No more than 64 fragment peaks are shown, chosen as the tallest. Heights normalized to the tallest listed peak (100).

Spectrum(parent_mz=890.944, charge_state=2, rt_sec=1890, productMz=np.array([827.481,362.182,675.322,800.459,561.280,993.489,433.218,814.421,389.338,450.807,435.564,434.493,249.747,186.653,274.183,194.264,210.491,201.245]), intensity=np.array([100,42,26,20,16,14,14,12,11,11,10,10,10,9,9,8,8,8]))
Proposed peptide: [Gln->pyro-Glu]-QIHAQNIAATGDTSATAK, probability 0.90
Mods: cyclisation to pyroglutamate on the N-terminus
Chemical formula: C74H121N23O28
Share of listed intensity explained: 33%
Backbone bonds with an ion: 5 of 17
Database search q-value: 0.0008
Taxon: Chlorobaculum tepidum
Residues the ladder does not order: Q1-H3, A8-K18
Fragment assignments:
- 993.49: y11
- 362.18: b3
- 433.22: b4
- 561.28: b5
- 675.32: b6

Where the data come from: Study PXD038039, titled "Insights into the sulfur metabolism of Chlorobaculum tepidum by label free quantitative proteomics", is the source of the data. Material from Chlorobaculum tepidum TLS was analysed. The protein sample was treated with trypsin for digestion. Dissociation method: HCD.